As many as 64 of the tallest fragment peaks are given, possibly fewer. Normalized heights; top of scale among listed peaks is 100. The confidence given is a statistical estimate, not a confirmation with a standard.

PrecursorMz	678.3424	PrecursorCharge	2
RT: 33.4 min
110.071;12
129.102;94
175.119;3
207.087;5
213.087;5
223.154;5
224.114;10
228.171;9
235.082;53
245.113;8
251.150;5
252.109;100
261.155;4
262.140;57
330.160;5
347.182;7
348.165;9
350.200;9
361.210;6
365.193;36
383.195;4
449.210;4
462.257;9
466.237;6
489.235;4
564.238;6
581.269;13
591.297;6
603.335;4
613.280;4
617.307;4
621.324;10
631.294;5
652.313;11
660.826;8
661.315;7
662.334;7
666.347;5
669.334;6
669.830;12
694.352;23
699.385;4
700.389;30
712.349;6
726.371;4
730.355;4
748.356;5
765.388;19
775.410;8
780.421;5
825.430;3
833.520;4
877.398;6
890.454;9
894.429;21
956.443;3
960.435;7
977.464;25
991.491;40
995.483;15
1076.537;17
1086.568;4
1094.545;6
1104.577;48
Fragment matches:
262.140 → y2
361.210 → y3
462.257 → y4
591.297 → y5
662.334 → y6
775.410 → y7
890.454 → y8
991.491 → y9
1104.577 → y10
621.324 → y11(2+)
252.109 → b2
365.193 → b3
466.237 → b4
581.269 → b5
694.352 → b6
765.388 → b7
383.195 → b7(2+)
894.429 → b8
995.483 → b9
1094.545 → b10
245.113 → y2-17
1086.568 → y10-18
235.082 → b2-17
347.182 → b3-18
348.165 → b3-17
449.210 → b4-17
564.238 → b5-17
748.356 → b7-17
877.398 → b8-17
977.464 → b9-18
489.235 → b9-18(2+)
1076.537 → b10-18
224.114 → a2
669.334 → precursor-18(2+)
669.830 → precursor-17(2+)
223.154 → int. HL-28
228.171 → int. VK
251.150 → int. HL
110.071 → immonium H
Assignment: NHLTDLAETVKD
Assignment confidence: confident, 99%
Calculated mass: 1354.6729 Da | Precursor mass error: -1.9 ppm | Explained intensity: 73% | Backbone bonds with an ion: 10 of 11 | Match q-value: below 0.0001 | Organism: Sordaria macrospora | Order taken from the database: K11-D12

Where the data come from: The biological material was derived from Sordaria macrospora. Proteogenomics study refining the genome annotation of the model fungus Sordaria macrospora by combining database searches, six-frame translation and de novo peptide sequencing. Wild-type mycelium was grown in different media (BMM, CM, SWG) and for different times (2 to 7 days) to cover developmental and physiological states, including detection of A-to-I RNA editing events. The sample: strain: R19027 (wild type); genotype: wild type; genome: PRJNA391581; material: mycelium; time: 7 days; medium: BMM liquid medium; method: trypsin digestion, pH 8. Enzymatic digestion was performed using trypsin.